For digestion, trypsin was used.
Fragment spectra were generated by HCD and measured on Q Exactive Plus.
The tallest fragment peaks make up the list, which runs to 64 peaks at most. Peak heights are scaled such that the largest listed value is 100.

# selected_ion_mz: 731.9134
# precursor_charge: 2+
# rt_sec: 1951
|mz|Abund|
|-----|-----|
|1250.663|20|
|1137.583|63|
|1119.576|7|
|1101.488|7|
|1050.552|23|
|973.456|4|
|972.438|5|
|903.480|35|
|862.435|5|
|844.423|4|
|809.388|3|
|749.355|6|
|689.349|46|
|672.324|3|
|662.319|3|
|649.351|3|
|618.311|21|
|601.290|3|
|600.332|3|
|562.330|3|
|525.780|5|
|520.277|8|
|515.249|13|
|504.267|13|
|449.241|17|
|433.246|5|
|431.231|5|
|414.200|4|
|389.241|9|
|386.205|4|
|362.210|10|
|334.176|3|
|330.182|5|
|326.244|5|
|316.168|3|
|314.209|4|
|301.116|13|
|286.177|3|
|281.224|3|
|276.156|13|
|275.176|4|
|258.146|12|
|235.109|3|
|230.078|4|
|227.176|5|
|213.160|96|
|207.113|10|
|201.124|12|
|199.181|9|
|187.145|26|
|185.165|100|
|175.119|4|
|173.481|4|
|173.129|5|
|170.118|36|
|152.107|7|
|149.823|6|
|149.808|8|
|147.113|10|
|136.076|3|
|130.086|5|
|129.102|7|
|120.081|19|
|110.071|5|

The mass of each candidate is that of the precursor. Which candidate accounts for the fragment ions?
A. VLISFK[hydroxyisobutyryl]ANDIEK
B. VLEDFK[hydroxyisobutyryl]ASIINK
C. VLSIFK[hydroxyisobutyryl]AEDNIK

(A)
Count the b and y ions that match: 13 for A, 3 for B and 8 for C.

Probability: 0.90
Assigned peaks: immonium F 120.081, y1-H2O 129.102, y1-NH3 130.086, y1 147.113, int(IS-CO) 173.129, a2 185.165, int(LI-CO) 199.181, int(IS) 201.124, int(SF-CO) 207.113, b2 213.160, int(LI) 227.176, int(ND) 230.078, int(SF) 235.109, y2-H2O 258.146, y2 276.156, int(K[hydroxyisobutyryl]A) 286.177, int(AND) 301.116, int(LIS) 314.209, b3 326.244, int(FK[hydroxyisobutyryl]) 362.210, y3 389.241, int(ANDI) 414.200, int(SFK[hydroxyisobutyryl]-H2O) 431.231, int(FK[hydroxyisobutyryl]A) 433.246, int(SFK[hydroxyisobutyryl]) 449.241, y4 504.267, int(K[hydroxyisobutyryl]AND) 515.249, int(SFK[hydroxyisobutyryl]A) 520.277, y8++ 525.780, y5-NH3 601.290, y5 618.311, y6-NH3 672.324, y6 689.349, y7 903.480, y8 1050.552, y9-H2O 1119.576, y9 1137.583, y10 1250.663